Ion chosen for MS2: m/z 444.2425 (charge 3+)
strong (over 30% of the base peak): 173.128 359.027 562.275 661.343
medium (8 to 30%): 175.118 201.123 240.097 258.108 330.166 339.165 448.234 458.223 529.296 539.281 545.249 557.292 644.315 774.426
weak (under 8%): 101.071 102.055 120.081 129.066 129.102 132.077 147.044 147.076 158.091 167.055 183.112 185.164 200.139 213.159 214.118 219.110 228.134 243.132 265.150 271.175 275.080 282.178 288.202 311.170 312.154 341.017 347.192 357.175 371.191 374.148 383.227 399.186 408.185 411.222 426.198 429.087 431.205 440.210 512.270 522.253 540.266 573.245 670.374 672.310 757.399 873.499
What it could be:
#1 SLEQVLVNC(cam)LR (very high, 99%)
Modified residues: carbamidomethylation on C9 | Formula: C56H99N17O18S | Monoisotopic mass: 1329.7075 Da | Backbone bonds with an ion: 9 of 10 | Residues the ladder does not order: S1-L2
Peak assignments: y1 (175.118), y2 (288.202), y3 (448.234), y4 (562.275), y5 (661.343), y6 (774.426), y7 (873.499), b2 (201.123), b3 (330.166), b4 (458.223), b5 (557.292), b6 (670.374), y1-NH3 (158.091), y2-NH3 (271.175), y3-NH3 (431.205), y4-NH3 (545.249), y5-NH3 (644.315), y6-NH3 (757.399), b2-H2O (183.112), b3-H2O (312.154), b4-H2O (440.210), b5-H2O (539.281), b5-NH3 (540.266), a2 (173.128), a5 (529.296), internal VL-CO (185.164), internal QV-CO (200.139), internal VL (213.159), internal VN (214.118), internal QV (228.134), internal EQ-H2O (240.097), internal LE (243.132), internal EQ (258.108), internal NC(cam) (275.080), internal EQV-H2O (339.165), internal EQV (357.175), internal LEQ (371.191), internal VNC(cam) (374.148), Imm-Q (101.071), Imm-E (102.055)

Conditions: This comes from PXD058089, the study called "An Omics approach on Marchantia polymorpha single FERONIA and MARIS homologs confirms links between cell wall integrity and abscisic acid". The sample was sourced from Marchantia polymorpha. enzyme=trypsin. Precursors were fragmented using HCD; instrument: Q Exactive Plus.